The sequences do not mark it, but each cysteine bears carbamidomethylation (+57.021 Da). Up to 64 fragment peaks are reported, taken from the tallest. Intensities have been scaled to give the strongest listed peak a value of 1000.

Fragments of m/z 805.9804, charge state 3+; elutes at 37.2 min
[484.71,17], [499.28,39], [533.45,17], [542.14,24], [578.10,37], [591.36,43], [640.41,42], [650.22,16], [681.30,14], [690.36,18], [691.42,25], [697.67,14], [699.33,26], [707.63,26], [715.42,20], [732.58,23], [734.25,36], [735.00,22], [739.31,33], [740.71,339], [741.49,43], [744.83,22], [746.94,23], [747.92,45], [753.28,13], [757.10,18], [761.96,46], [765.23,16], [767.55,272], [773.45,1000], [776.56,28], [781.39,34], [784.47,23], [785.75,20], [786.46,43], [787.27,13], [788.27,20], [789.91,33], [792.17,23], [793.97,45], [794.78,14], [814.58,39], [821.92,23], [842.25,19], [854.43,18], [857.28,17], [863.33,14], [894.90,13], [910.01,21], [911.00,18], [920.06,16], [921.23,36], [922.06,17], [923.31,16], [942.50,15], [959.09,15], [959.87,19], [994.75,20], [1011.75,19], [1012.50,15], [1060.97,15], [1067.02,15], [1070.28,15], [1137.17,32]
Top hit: KRVDSES[Phospho]DS[Phospho]DSEDDINSVMK
Estimated probability: 0.55
Could also be: KRVDS[Phospho]ESDS[Phospho]DSEDDINSVMK (confidence 0.25); KRVDS[Phospho]ES[Phospho]DSDSEDDINSVMK (confidence 0.10)
The site of the modification is ambiguous.
Source protein: Nipped-B-like protein (Nipbl, Q6KCD5)
Fragment assignments, assuming the first:
578.10 y5
591.36 b10-H3PO4(2+)
699.33 b12-H3PO4(2+)
767.55 y13(2+)
773.45 precursor-H3PO4(3+)
788.27 y7-H2O
921.23 y8
922.06 y8 iso1

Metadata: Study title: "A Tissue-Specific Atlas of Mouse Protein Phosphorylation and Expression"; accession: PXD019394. The analysed material came from Mus musculus. Experimental condition: run type: fraction series; material: testis; extract: phosphopeptides, SCX-IMAC enrichment; fraction: 12. Proteins were subjected to digestion with trypsin. Fragment spectra were generated by CID and measured on LTQ Orbitrap. Fragment m/z values are accurate only to about 0.5.